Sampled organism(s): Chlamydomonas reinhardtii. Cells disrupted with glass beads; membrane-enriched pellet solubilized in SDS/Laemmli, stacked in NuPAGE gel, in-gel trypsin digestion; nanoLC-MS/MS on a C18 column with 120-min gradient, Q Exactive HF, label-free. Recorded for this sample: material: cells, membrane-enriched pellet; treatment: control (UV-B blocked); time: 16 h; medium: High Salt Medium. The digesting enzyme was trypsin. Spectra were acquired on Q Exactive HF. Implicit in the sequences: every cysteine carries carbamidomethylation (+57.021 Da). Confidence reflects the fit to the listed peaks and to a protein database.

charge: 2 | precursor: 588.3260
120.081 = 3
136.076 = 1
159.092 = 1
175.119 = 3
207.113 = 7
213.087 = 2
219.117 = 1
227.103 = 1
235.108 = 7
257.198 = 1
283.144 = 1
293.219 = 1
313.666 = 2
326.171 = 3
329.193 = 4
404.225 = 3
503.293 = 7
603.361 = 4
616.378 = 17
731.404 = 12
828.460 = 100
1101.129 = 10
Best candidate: SFIPDLVAASR (99%)
Precursor mass error: +2.4 ppm | Bond coverage: 7 of 10 | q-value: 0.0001 | Species: Chlamydomonas reinhardtii | Precursor neutral mass: 1174.637 Da | Order not fixed by the main ion series: S1-F2, A8-S10
Labelled peaks: imm(F) at 120.081 | y1 at 175.119 | a2 at 207.113 | int PD at 213.087 | b2 at 235.108 | int IPD at 326.171 | y4 at 404.225 | y5 at 503.293 | y6 at 616.378 | y7 at 731.404 | y8 at 828.460